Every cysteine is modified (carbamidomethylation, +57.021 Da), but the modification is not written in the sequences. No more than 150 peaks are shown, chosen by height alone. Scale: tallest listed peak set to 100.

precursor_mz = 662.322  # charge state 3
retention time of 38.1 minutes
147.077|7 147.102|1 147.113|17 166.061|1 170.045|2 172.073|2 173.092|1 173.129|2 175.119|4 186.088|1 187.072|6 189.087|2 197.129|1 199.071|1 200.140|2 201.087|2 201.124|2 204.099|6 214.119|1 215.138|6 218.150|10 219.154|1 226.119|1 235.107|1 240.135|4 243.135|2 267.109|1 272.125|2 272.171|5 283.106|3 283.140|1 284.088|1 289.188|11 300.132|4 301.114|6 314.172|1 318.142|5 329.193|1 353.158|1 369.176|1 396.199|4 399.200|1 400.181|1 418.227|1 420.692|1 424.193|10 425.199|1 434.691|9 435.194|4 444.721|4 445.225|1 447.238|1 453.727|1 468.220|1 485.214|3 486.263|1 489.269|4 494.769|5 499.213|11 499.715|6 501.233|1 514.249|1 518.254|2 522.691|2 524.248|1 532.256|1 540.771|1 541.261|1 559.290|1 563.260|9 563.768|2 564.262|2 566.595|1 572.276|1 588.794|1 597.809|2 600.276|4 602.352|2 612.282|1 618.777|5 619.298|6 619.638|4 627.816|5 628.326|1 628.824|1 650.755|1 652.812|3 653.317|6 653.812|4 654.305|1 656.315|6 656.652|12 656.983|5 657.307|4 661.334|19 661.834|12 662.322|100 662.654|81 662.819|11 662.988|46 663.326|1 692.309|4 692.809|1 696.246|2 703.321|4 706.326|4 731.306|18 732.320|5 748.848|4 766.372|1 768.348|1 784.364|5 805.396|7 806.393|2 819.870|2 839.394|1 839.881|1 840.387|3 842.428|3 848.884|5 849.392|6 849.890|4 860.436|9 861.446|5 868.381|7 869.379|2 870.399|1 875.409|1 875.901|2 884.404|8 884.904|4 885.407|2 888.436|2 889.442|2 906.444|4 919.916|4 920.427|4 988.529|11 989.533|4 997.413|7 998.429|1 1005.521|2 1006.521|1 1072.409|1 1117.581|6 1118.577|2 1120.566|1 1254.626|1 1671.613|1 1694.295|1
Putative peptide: ERENAMHEKEELAEAAK
Posterior probability: 0.98
Chemical formula: C81H133N25O31S | Monoisotopic mass: 1983.9320 Da | Share of listed intensity explained: 68% | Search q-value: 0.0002 | Source protein: FERM domain-containing protein (NEMVEDRAFT_v1g247943, A7SXF9) | Species: Nematostella vectensis | Residues whose order the peaks leave open: E1-A5
Fragment ions:
147.11	y(1)
173.09	internal-AE-28
186.09	internal-NA
200.14	y(2)-18
201.09	internal-AE
201.12	y(2)-17
215.14	internal-EL-28
218.15	y(2)
219.15	y(2)+i
243.14	internal-EL
267.11	internal-HE
272.13	internal-AEA
289.19	y(3)
314.17	internal-ELA
418.23	y(4)
434.69	b(7)^2
435.19	b(7)^2+i
486.26	y(9)-17^2
489.27	y(5)
494.77	y(9)^2
499.21	b(8)^2
499.72	b(8)^2+i
524.25	internal-HEKE
559.29	y(10)^2
563.26	b(9)^2
572.28	a(5)
600.28	b(5)
602.35	y(6)
618.78	b(10)-18^2
627.82	y(11)^2
656.32	precursor-18^3
656.65	precursor-17^3
656.98	precursor-17^3+i
662.32	precursor^3
662.65	precursor^3+i
662.99	precursor^3+2i
663.33	precursor^3+3i
692.31	b(11)^2
692.81	b(11)^2+i
703.32	a(6)
731.31	b(6)
748.85	b(12)^2
784.36	b(13)^2
839.88	b(14)-18^2
842.43	y(8)-18
848.88	b(14)^2
849.39	b(14)^2+i
849.89	b(14)^2+2i
860.44	y(8)
861.45	y(8)+i
868.38	b(7)
869.38	b(7)+i
875.41	b(15)-18^2
875.90	b(15)-17^2
884.40	b(15)^2
884.90	b(15)^2+i
885.41	b(15)^2+2i
919.92	b(16)^2
988.53	y(9)
989.53	y(9)+i
997.41	b(8)
1117.58	y(10)
1118.58	y(10)+i
1254.63	y(11)

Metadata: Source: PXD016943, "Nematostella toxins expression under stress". The sample material stems from Nematostella vectensis. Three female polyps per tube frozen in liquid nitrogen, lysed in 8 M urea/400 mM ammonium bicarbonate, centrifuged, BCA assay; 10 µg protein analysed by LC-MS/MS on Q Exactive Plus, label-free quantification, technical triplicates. Protease used: trypsin. Fragmentation method: HCD.